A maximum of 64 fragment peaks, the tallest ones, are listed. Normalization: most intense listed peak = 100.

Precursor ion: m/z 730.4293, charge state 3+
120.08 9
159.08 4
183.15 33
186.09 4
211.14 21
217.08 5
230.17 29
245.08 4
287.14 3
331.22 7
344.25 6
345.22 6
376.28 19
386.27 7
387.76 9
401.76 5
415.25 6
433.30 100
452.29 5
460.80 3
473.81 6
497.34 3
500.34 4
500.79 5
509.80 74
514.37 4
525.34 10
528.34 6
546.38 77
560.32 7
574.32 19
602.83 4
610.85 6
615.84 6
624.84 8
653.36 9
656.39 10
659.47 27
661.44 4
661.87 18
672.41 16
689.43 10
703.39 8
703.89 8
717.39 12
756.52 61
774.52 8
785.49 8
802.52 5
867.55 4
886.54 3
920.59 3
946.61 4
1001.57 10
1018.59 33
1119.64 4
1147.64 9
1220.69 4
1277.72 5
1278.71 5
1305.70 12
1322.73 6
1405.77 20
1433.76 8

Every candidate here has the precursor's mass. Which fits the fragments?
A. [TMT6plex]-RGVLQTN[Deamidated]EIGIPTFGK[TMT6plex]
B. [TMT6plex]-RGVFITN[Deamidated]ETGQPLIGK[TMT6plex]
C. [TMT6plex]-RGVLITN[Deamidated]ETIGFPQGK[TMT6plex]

B. Number of matched b and y ions: 6 for A, 20 for B and 3 for C.

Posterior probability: 99%
Explained peaks:
  120.08 immonium F
  159.08 int TG
  183.15 int PL-CO
  186.09 int GQ
  211.14 int PL
  217.08 int TN[Deamidated]
  230.17 cleaved tag
  245.08 int N[Deamidated]E
  287.14 int TGQ
  345.22 b4 2+
  376.28 y1
  386.27 b1
  401.76 b5 2+
  433.30 y2
  452.29 b6 2+
  500.79 b7-H2O 2+
  509.80 b7 2+
  514.37 a3
  525.34 b3-NH3
  546.38 y3
  574.32 b8 2+
  615.84 b9-H2O 2+
  624.84 b9 2+
  653.36 b10 2+
  659.47 y4
  661.44 a4
  672.41 b4-NH3
  689.43 b4
  717.39 b11 2+
  756.52 y5
  774.52 a5
  785.49 b5-NH3
  802.52 b5
  867.55 y6-NH3
  886.54 b6-NH3
  1001.57 b7-NH3
  1018.59 b7
  1119.64 a8
  1147.64 b8
  1277.72 a10
  1278.71 a10 isotope
  1305.70 b10
  1405.77 a11
  1433.76 b11